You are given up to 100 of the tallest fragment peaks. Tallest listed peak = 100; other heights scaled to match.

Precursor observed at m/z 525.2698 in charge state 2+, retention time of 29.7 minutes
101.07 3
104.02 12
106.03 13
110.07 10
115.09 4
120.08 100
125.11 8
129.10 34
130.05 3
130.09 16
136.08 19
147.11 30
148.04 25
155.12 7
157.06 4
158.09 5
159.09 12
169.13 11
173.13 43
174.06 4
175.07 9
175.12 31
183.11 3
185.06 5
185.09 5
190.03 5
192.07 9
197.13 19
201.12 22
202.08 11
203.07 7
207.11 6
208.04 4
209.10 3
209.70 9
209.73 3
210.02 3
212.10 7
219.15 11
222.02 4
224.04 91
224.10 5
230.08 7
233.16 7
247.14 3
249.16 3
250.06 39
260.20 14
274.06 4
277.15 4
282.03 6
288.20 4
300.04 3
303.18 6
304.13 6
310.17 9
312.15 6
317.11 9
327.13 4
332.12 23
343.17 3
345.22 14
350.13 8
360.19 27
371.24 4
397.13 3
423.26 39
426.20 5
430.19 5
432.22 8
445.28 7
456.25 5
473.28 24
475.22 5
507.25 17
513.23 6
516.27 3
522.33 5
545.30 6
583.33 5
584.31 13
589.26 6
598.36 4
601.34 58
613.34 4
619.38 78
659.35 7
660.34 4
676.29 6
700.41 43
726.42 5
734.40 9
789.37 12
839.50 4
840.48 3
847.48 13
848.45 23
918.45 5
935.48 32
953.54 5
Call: DSFVQQGIR
Est. probability: 99%
Competing matches: none in contention
Modified residues: none
Molecular formula: C45H72N14O15
Calculated mass: 1048.5302 Da
Mass error: -4.9 ppm
Intensity explained: 28%
Backbone bonds with an ion: 7 of 8
Neutral mass: 1048.525 Da
Order not shown by the fragments: D1-S2
Labelled peaks: 120.08 Imm-F, 601.34 y5, 700.41 y6, 175.12 y1, 473.28 y4, 332.12 b3-H2O, 345.22 y3, 847.48 y7, 584.31 y5-NH3, 175.07 a2, 350.13 b3, 203.07 b2, 185.06 b2-H2O, 158.09 y1-NH3, 456.25 y4-NH3, 288.20 y2, 101.07 Imm-Q, 516.27 p-H2O++
Probable co-eluting peptide: LSNDPVYLK (2+), giving 147.11 y1, 201.12 b2, 260.20 y2, 423.26 y3, 430.19 b4, 522.33 y4, 619.38 y5, 734.40 y6, 789.37 b7, 848.45 y7, 935.48 y8

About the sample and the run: The peptides result from digestion with trypsin. Recorded on Q Exactive HF.